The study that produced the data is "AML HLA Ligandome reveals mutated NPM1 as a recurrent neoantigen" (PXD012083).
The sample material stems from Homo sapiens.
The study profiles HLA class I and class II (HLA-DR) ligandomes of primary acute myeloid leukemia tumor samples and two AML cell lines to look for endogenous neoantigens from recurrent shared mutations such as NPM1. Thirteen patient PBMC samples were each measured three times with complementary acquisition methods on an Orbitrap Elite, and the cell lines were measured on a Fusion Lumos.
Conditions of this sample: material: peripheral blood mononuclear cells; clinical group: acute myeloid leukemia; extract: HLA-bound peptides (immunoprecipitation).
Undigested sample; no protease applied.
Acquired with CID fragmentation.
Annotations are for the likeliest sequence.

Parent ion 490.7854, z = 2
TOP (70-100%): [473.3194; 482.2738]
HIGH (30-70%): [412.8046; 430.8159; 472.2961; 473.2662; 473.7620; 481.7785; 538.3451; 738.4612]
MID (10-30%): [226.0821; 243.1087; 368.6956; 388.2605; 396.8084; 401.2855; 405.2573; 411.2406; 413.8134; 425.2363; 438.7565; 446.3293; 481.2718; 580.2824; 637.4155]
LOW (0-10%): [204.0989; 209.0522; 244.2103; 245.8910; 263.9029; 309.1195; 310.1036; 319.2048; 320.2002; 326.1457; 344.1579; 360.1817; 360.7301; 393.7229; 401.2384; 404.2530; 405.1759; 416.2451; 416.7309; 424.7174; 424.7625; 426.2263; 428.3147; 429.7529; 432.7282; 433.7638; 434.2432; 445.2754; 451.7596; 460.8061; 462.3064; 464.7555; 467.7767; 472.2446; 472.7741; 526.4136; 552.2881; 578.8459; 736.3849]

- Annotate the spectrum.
  401.29 [y3 +RLL], 538.35 [y4 +H], 637.42 [y5 +V], 738.46 [y6 +T], 433.76 [y7^2+ +Q], 243.11 [b2 +NQ], 344.16 [b3 +T], 580.28 [b5 +VH], 736.38 [b6 +R], 368.70 [b6^2+], 425.24 [b7^2+ +L], 360.73 [y6-18^2+], 424.76 [y7-18^2+], 226.08 [b2-17], 326.15 [b3-18], 360.18 [b6-17^2+], 552.29 [a5], 481.78 [precursor-18^2+], 482.27 [precursor-17^2+]

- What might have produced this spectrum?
  NQTVHRLL, 99%

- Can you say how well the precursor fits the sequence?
  Using the theoretical m/z of 490.7854, one obtains an error of -0.1 ppm.

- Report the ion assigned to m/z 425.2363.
  That's b7^2+ at m/z 425.2363, in other words the first 7 residues (NQTVHRL), charge 2+.

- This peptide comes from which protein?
  Nuclear pore complex protein Nup160 (NUP160, Q12769), residues 158 to 165.